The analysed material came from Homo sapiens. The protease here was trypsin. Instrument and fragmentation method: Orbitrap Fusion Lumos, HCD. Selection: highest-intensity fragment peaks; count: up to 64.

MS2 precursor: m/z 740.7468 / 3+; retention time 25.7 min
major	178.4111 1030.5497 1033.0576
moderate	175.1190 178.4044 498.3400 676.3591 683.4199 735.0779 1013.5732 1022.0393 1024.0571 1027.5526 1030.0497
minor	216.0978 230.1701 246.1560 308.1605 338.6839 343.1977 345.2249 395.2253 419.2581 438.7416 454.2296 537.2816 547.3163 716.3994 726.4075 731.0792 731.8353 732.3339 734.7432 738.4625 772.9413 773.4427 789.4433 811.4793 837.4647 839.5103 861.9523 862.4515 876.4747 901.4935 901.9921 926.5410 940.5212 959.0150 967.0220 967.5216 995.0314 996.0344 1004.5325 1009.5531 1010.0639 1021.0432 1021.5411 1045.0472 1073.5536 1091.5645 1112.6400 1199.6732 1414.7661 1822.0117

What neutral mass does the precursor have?
Neutral mass = 3 × (m/z − 1.00728) = 2219.219 Da.

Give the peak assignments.
y1 (175.1190), y4 (498.3400), y13++ (716.3994), y14++ (772.9413), y15++ (837.4647), y16++ (901.4935), b1 (419.2581), b2 (547.3163), b3 (676.3591), b4 (789.4433), b5 (876.4747), b6 (1004.5325), b7 (1091.5645), b13++ (861.9523), b15++ (967.0220), y6-NH3 (738.4625), y7-NH3 (839.5103), y8-NH3 (926.5410), y9-NH3 (1013.5732), y10-NH3 (1112.6400), y11-NH3 (1199.6732), y13-NH3 (1414.7661), b7-H2O (1073.5536), precursor-H2O+++ (734.7432), precursor-NH3+++ (735.0779), y14++ isotope (773.4427), b13++ isotope (862.4515), b15++ isotope (967.5216)

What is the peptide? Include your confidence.
(+304.21)-NQELSQSVSSTTRPLLR
Conf.: secure, 99%
Could also be: nothing close

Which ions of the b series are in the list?
b1, b2, b3, b4, b5, b6, b7, b13 and b15.